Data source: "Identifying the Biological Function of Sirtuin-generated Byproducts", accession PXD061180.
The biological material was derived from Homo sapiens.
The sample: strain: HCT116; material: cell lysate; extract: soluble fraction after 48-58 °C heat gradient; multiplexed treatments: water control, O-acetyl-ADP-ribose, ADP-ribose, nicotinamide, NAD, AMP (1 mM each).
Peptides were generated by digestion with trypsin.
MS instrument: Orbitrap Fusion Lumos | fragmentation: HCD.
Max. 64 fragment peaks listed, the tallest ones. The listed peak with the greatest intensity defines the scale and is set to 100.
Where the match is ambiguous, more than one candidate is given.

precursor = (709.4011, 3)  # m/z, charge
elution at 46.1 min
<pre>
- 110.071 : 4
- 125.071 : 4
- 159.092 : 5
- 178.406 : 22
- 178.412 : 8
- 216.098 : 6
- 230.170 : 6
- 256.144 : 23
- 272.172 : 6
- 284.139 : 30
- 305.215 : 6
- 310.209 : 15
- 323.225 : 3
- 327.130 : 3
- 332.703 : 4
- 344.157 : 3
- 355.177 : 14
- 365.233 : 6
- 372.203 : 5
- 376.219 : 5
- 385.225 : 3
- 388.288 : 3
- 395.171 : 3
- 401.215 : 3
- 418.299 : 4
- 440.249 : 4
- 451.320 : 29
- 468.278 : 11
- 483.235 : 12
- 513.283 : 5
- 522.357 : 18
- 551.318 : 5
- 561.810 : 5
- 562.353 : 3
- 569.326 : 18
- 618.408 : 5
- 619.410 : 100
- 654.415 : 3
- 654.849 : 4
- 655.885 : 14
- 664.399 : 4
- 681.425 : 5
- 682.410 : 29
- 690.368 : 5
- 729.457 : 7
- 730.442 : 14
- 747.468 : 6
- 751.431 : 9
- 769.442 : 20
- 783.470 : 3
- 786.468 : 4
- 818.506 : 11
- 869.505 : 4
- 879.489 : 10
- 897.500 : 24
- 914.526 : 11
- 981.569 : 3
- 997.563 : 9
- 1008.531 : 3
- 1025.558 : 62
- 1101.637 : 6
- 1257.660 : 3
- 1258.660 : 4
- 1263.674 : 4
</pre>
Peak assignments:
y1	451.320
y2	522.357
y3	619.410
y3^2	310.209
y4	747.468
y5	818.506
y7	1101.637
y7^2	551.318
b1	468.278
b2	569.326
b3	682.410
b4	769.442
b5	897.500
b6	1025.558
y4-H2O	729.457
y4-NH3	730.442
b3-H2O	664.399
b4-H2O	751.431
b5-H2O	879.489
b6-NH3	1008.531
a3	654.415
a5	869.505
a6	997.563
internal SQ	216.098
internal PW-CO	256.144
internal PW	284.139
internal SQQ	344.157
internal PWA	355.177
internal QPWA	483.235
imm(W)	159.092
intact tag	305.215
Peptide matches:
- (tmtpro)-YTLSQQPWAQPAK(tmtpro): 99%
Modified residues: a TMTpro tag on the N-terminus and a TMTpro tag on K13
Formula: C86[13C]14H154N20[15N]4O26
Monoisotopic mass: 2125.1817 Da
Error: -0.1 ppm
Matched intensity: 75%
Cleavages seen: 11 of 12
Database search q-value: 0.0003
Taxon: Homo sapiens
Precursor neutral mass: 2125.181 Da
Stretches of unproven order: P7-W8